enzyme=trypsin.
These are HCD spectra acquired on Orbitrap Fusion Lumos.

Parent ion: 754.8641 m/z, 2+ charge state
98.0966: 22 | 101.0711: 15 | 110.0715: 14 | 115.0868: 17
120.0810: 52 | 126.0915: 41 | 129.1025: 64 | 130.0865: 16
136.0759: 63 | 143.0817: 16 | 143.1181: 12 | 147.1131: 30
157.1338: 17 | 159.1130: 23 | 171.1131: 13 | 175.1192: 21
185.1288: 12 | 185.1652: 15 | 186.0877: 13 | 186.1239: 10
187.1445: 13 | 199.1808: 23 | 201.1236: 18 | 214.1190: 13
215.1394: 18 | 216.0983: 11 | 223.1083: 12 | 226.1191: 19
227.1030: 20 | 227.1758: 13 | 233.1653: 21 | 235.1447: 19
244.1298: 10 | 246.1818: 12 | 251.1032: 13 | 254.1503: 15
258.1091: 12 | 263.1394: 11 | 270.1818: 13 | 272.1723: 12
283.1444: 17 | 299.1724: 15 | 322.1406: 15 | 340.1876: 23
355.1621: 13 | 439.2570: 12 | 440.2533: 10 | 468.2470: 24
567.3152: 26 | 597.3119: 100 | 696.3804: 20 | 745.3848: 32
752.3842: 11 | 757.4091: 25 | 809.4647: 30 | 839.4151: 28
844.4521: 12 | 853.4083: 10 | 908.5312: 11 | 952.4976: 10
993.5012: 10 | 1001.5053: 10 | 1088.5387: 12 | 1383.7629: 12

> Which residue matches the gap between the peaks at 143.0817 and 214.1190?
The observed gap, 71.0373, agrees with the residue mass of alanine (A), 71.0371.

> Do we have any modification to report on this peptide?
No, none.

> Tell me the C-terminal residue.
Lysine, written K.

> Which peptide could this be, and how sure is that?
AAADNNLSYLDDVK
Reliability: almost certain, 99%
Close rivals: none

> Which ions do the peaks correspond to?
115.0868 → a2
129.1025 → y1-H2O
130.0865 → y1-NH3
136.0759 → immonium Y
143.0817 → b2
147.1131 → y1
186.1239 → a3
214.1190 → b3
246.1818 → y2
752.3842 → y6
839.4151 → y7
952.4976 → y8
Looks chimeric with: LLEGSTVLVPPNGGR (2+, m/z 754.92): y1 175.1192, b2 227.1758, y6 597.3119, y7 696.3804, y8 809.4647, y9 908.5312